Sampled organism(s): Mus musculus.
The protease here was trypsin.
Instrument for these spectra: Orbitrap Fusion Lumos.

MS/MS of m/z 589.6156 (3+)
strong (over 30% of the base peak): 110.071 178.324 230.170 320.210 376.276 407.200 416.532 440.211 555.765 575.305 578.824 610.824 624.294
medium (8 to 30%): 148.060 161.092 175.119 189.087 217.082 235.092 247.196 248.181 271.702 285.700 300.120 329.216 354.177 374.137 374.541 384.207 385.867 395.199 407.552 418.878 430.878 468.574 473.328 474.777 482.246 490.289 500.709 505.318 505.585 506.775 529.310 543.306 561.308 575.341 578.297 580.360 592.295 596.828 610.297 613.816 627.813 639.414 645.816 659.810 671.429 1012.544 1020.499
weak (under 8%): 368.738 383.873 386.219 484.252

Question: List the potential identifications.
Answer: [TMT6plex]-RALS[Phospho]PEM[Oxidation]HAITSE
Conf.: 0.99

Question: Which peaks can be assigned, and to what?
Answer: {"110.071": "imm H", "148.060": "y1", "217.082": "y2-H2O", "230.170": "intact tag", "235.092": "y2", "285.700": "b3^2", "320.210": "b4-H3PO4^2", "368.738": "b5-H3PO4^2", "374.137": "int(PEM[Oxidation])", "482.246": "b6^2", "506.775": "b7-H3PO4^2", "555.765": "b7^2", "575.305": "b8-H3PO4^2", "610.824": "b9-H3PO4^2", "624.294": "b8^2", "639.414": "b4-H3PO4", "659.810": "b9^2", "1012.544": "b7-H3PO4"}